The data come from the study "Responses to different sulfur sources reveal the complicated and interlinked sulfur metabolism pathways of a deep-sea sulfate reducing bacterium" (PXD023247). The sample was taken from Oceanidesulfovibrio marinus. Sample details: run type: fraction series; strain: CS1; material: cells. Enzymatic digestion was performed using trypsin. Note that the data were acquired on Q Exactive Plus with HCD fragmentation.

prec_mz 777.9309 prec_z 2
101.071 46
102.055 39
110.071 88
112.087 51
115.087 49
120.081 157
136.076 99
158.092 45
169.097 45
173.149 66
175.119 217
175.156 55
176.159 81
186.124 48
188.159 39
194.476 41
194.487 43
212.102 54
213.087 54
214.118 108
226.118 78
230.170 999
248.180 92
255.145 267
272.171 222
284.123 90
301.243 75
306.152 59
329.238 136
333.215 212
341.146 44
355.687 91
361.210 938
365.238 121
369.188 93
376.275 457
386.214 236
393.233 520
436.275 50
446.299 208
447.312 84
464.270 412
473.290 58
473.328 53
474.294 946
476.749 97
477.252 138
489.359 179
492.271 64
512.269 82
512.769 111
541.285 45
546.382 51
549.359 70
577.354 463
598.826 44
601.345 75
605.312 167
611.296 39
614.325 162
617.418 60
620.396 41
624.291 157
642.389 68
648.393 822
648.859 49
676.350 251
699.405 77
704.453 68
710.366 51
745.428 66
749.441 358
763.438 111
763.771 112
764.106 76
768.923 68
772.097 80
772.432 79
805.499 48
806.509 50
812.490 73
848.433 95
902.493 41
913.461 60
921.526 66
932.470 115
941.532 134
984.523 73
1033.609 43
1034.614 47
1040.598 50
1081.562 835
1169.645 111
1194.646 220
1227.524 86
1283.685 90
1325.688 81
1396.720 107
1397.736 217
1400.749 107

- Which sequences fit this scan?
  #1 (+229.16)-MLPAGLEVENPR (confidence 0.99)

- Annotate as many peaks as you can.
  175.119 is y(1), 272.171 is y(2), 386.214 is y(3), 614.325 is y(5), 1081.562 is y(10), 541.285 is y(10)^2, 1194.646 is y(11), 361.210 is b(1), 474.294 is b(2), 642.389 is b(4), 699.405 is b(5), 812.490 is b(6), 941.532 is b(7), 1040.598 is b(8), 1169.645 is b(9), 1283.685 is b(10), 158.092 is y(1)-NH3, 255.145 is y(2)-NH3, 369.188 is y(3)-NH3, 333.215 is a(1), 446.299 is a(2), 768.923 is precursor-H2O^2, 226.118 is int(PAG), 341.146 is int(ENP), 102.055 is imm(E), 112.087 is imm(R-NH3), 230.170 is cleaved tag

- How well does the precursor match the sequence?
  The calculated m/z comes out at 777.9292, for an error of +2.2 ppm.

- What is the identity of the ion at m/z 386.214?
  The peak at m/z 386.214 belongs to y(3), i.e. the last 3 residues (NPR), charge 1+.